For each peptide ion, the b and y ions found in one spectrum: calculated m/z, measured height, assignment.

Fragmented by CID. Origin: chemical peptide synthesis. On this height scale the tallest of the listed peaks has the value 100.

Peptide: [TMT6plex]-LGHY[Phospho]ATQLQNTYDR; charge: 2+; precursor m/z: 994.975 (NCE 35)
'540.7575' '100' "b7++"
'952.4491' '90' "b6"
'909.4424' '83' "y7"
'1814.8312' '76' "b13"
'1080.5077' '59' "b7"
'851.4014' '53' "b5"
'1193.5918' '46' "b8"
'1646.6959' '44' "y13"
'907.9193' '43' "b13++"
'554.2569' '42' "y4"
'343.2543' '40' "b1"
'668.2998' '37' "y5"
'1452.6155' '37' "y11"
'780.3643' '35' "b4"
'1037.5011' '35' "y8"
'796.3584' '34' "y6"
'1321.6503' '32' "b9"
'537.3347' '30' "b3"
'1138.5487' '29' "y9"
'605.2966' '28' "y10++"
'795.3408' '28' "y12++"
'823.8516' '28' "y13++"
'850.4058' '28' "b12++"
'1209.5858' '26' "y10"
'400.2757' '24' "b2"
'1435.6932' '19' "b10"
'1699.8042' '15' "b12"
'726.8114' '14' "y11++"
'1589.6744' '14' "y12"
'453.2092' '13' "y3"
'718.3503' '12' "b10++"
'661.3288' '11' "b9++"
'597.2995' '4' "b8++"
'1536.7410' '3' "b11"
'455.2249' '2' "y7++"

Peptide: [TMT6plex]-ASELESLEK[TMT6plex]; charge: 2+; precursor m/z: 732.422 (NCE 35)
'705.4344' '100' "y4"
'759.4086' '85' "b5"
'517.2819' '83' "b3"
'947.5611' '69' "y6"
'1088.5673' '67' "b8"
'376.2757' '65' "y1"
'1163.6357' '55' "y8"
'630.3660' '49' "b4"
'834.4770' '48' "y5"
'505.3183' '46' "y2"
'846.4406' '32' "b6"
'618.4024' '29' "y3"
'959.5247' '27' "b7"
'301.2073' '22' "b1"
'1076.6036' '16' "y7"
'388.2393' '15' "b2"

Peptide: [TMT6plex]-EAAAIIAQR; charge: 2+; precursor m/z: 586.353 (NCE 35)
'685.4082' '100' "b5"
'798.4922' '77' "b6"
'813.4941' '65' "y8"
'572.3242' '54' "b4"
'869.5294' '45' "b7"
'359.2128' '42' "b1"
'742.4570' '32' "y7"
'997.5880' '30' "b8"
'430.2499' '29' "b2"
'501.2870' '28' "b3"
'671.4199' '23' "y6"
'487.2987' '16' "y4"
'175.1190' '15' "y1"
'600.3828' '14' "y5"
'374.2146' '11' "y3"
'303.1775' '5' "y2"

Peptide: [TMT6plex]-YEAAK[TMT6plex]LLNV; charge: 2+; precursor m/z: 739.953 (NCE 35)
'681.4133' '100' "b8++"
'624.3918' '73' "b7++"
'567.8498' '43' "b6++"
'511.3078' '22' "b5++"
'957.6295' '13' "y7"
'522.2761' '12' "b2"
'1086.6720' '9' "y8"
'886.5923' '6' "y6"
'393.2336' '5' "b1"
'593.3132' '5' "b3"
'664.3503' '5' "b4"
'815.5552' '5' "y5"
'1021.6083' '2' "b5"
'1134.6923' '2' "b6"
'1247.7764' '1' "b7"

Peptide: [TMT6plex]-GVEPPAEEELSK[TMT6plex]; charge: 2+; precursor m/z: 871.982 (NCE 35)
'1228.6622' '100' "y9"
'515.3027' '61' "b3"
'614.8348' '17' "y9++"
'386.2601' '12' "b2"
'834.4770' '11' "y5"
'1131.6095' '11' "y8"
'376.2757' '10' "y1"
'576.3918' '9' "y3"
'1167.5731' '9' "b9"
'1357.7048' '9' "y10"
'463.3078' '8' "y2"
'705.4344' '8' "y4"
'909.4879' '7' "b7"
'287.1917' '6' "b1"
'1034.5568' '6' "y7"
'963.5196' '5' "y6"
'1280.6571' '5' "b10"
'1367.6892' '5' "b11"
'612.3555' '4' "b4"
'780.4453' '4' "b6"
'1038.5305' '4' "b8"
'1456.7733' '2' "y11"
'728.8903' '1' "y11++"

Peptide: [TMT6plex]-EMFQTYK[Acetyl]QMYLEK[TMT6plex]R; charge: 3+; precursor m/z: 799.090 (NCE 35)
'1019.0286' '100' "y13++"
'1111.0756' '96' "b13++"
'765.3802' '56' "b4"
'866.4280' '37' "b5"
'1029.4913' '30' "b6"
'359.2128' '26' "b1"
'879.9741' '26' "y11++"
'266.6920' '25' "y2++"
'774.5035' '25' "y4"
'937.5668' '25' "y5"
'490.2533' '23' "b2"
'532.3768' '23' "y2"
'683.8893' '23' "y8++"
'815.9448' '23' "y10++"
'953.5084' '23' "y12++"
'637.3217' '22' "b3"
'1068.6073' '22' "y6"
'1196.6659' '20' "y7"
'1199.5968' '17' "b7"
'331.2133' '14' "y3++"
'534.8073' '14' "y6++"
'867.9253' '14' "b11++"
'661.4194' '13' "y3"
'1366.7714' '11' "y8"
'469.2870' '10' "y5++"
'600.3021' '10' "b7++"
'729.8516' '9' "b9++"
'1863.8859' '9' "b12"
'1327.6554' '8' "b8"
'1458.6959' '8' "b9"
'598.8366' '7' "y7++"
'1621.7592' '5' "b10"
'664.3314' '4' "b8++"
'1529.8347' '3' "y9"
'1630.8824' '3' "y10"
'811.3832' '2' "b10++"
'1734.8433' '2' "b11"
'387.7554' '1' "y4++"
'932.4466' '1' "b12++"

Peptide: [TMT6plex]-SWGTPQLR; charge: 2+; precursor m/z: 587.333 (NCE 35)
'661.3507' '100' "b4"
'886.4620' '50' "b6"
'857.4628' '48' "y7"
'671.3835' '35' "y6"
'999.5461' '35' "b7"
'317.2022' '27' "b1"
'513.3143' '27' "y4"
'560.3030' '19' "b3"
'503.2816' '17' "b2"
'175.1190' '12' "y1"
'614.3621' '6' "y5"
'288.2030' '4' "y2"
'416.2616' '1' "y3"

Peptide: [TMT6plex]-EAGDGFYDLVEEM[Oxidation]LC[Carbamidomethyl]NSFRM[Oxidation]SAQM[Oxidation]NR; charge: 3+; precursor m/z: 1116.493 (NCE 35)
'1084.4785' '100' "b8"
'602.2983' '80' "b4"
'1373.6049' '80' "y11"
'1554.7162' '20' "b12"

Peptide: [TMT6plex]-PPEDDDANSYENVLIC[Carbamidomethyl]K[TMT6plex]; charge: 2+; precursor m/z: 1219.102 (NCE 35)
'898.3992' '100' "b6"
'1539.8038' '87' "y11"
'668.3453' '68' "b4"
'783.3722' '68' "b5"
'536.3064' '56' "y2"
'1654.8308' '55' "y12"
'1769.8578' '52' "y13"
'762.4745' '44' "y4"
'1104.6284' '38' "y7"
'1788.8125' '36' "b14"
'649.3904' '34' "y3"
'1675.7285' '34' "b13"
'975.5859' '32' "y6"
'1901.8966' '32' "b15"
'1462.6172' '30' "b11"
'1083.4792' '22' "b8"
'1576.6600' '21' "b12"
'1170.5112' '17' "b9"
'1354.7238' '17' "y9"
'1884.8846' '15' "y14"
'861.5429' '13' "y5"
'1333.5746' '13' "b10"
'553.3184' '12' "b3"
'969.4363' '12' "b7"
'1468.7667' '12' "y10"
'376.2757' '10' "y1"
'1267.6918' '10' "y8"

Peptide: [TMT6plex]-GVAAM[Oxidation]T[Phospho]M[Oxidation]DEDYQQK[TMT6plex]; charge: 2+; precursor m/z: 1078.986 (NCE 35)
'1039.5258' '100' "y6"
'795.4562' '69' "y4"
'1301.5881' '36' "y8"
'1362.5156' '24' "b10"
'910.4832' '20' "y5"
'1118.4460' '17' "b8"
'1154.5527' '15' "y7"
'457.2972' '13' "b3"
'386.2601' '11' "b2"
'528.3343' '11' "b4"
'376.2757' '9' "y1"
'632.3929' '8' "y3"
'675.3697' '8' "b5"
'1247.4886' '6' "b9"
'1653.6375' '6' "b12"
'1700.6747' '6' "y11"
'1771.7118' '6' "y12"
'504.3343' '5' "y2"
'1482.6021' '5' "y9"
'1781.6960' '4' "b13"
'886.3595' '3' "y12++"
'1525.5790' '3' "b11"
'850.8409' '2' "y11++"
'1629.6375' '2' "y10"
'1003.4191' '1' "b7"

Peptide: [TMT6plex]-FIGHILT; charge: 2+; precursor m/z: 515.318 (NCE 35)
'399.2472' '100' "b5++"
'455.7892' '81' "b6++"
'342.7052' '56' "b4++"
'684.4031' '25' "b4"
'797.4871' '7' "b5"
'547.3442' '6' "b3"
'233.1496' '2' "y2"
'490.3227' '1' "b2"